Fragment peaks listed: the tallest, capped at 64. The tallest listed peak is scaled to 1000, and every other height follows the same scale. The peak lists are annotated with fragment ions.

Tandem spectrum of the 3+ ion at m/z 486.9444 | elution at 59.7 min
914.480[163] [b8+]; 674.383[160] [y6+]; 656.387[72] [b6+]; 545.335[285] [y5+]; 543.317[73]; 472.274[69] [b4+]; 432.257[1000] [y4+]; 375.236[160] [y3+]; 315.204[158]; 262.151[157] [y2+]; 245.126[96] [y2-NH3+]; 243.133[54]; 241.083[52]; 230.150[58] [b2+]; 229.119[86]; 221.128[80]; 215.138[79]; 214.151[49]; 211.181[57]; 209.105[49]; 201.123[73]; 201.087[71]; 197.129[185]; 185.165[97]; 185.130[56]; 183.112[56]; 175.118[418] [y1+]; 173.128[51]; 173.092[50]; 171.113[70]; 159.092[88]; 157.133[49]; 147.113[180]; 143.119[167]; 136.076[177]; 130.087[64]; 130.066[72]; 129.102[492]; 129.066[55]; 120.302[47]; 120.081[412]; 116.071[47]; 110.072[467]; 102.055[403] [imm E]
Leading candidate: TKIEIAEELGLSR (almost certain, 98%)
Mods: none
Molecular formula: C63H111N17O22
Matched intensity: 45%
Backbone bonds with an ion: 9 of 12
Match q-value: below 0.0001
Observed mass: 1457.811 Da

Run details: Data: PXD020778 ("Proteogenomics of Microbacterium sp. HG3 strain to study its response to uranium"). Species: Microbacterium sp. The sample: strain: HG3. Digestion of the proteins employed trypsin. Source instrument: Q Exactive HF.